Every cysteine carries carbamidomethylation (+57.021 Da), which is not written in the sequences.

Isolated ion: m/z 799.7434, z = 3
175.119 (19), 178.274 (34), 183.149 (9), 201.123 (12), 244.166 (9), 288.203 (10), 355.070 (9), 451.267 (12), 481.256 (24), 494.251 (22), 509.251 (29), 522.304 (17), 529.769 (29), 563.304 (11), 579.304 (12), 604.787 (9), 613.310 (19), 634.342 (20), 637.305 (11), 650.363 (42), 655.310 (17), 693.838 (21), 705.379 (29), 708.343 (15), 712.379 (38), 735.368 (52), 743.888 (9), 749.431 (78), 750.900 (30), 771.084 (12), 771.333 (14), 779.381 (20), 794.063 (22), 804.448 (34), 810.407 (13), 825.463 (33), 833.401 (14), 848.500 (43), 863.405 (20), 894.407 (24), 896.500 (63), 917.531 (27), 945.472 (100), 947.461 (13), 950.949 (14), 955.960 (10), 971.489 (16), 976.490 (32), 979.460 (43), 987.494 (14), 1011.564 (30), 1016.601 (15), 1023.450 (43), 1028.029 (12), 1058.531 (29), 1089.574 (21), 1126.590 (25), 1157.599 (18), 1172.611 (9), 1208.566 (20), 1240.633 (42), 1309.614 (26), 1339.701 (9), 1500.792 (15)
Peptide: TK(ac)RPVM(ox)SEAVNDYVVQAYIR
Chance of being right: 0.60
Next best: (ac)-TKRPVM(ox)SEAVNDYVVQAYIR, 0.10
These differ only in where the modification sits.
Measured neutral mass: 2396.208 Da
Peak assignments for the leading candidate: y6 = 749.431, y7 = 848.500, y5 = 650.363, y10 = 1240.633, y17-H2O++ = 976.490, y8 = 1011.564, b9++ = 529.769, b9 = 1058.531, y9 = 1126.590, b8++ = 494.251, b12++ = 693.838, y1 = 175.119, b10 = 1157.599, y4 = 522.304, b8 = 987.494, y3 = 451.267, b10++ = 579.304, y2 = 288.203, y11 = 1339.701, a2 = 244.166

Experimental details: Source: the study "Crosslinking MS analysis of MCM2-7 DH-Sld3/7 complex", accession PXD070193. Material from Saccharomyces cerevisiae was analysed. Conditions of this sample: run type: fraction series; material: purified MCM2-7 double hexamer-Sld3/Sld7 protein complex; treatment: BS3 crosslinking; dose: 5 mM BS3; extract: tryptic peptides, size exclusion enriched crosslinked peptides; fraction: SEC fraction 8. The proteins underwent trypsin digestion. Mass spectrometer used: Orbitrap Fusion Lumos.